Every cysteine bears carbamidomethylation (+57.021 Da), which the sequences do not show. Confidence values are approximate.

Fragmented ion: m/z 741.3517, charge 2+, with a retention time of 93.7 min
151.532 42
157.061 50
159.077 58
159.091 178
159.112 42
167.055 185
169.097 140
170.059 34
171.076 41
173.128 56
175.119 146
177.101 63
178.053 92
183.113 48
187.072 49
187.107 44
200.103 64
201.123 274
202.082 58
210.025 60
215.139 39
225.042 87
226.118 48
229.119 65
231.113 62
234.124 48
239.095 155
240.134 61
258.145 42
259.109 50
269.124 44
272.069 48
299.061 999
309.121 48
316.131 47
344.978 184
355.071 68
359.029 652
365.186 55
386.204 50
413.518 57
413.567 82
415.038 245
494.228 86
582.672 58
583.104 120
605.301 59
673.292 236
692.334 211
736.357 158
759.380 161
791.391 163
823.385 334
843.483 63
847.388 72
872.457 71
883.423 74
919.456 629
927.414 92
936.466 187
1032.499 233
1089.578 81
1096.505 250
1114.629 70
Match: VSAQCLSEIEM(+15.99)AK (0.99)
Modifications: oxidation on M11
Theoretical neutral mass: 1480.6902 Da
Intensity explained: 31%
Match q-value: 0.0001
Order not shown by the fragments: V1-S2, E8-I9, M11-K13
Peaks accounted for: 159.112 a2, 169.097 b2-H2O, 187.107 b2, 201.123 y2-NH3, 240.134 b3-H2O, 258.145 b3, 365.186 y3, 386.204 b4, 494.228 y4, 736.357 y6, 823.385 y7, 919.456 y8-NH3, 936.466 y8, 1032.499 y9-CH4SO, 1096.505 y9

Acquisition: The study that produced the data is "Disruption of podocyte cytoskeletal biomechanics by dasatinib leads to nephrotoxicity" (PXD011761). The sample comes from Mus musculus. Experimental condition: strain: conditionally immortalized mouse podocyte line; material: differentiated podocytes (cultured cells); treatment: dasatinib; dose: 2 µM; time: 1 h treatment; extract: phosphotyrosine immunoprecipitation, in-gel trypsin digest. The digesting enzyme was trypsin. Acquisition was done on Q Exactive.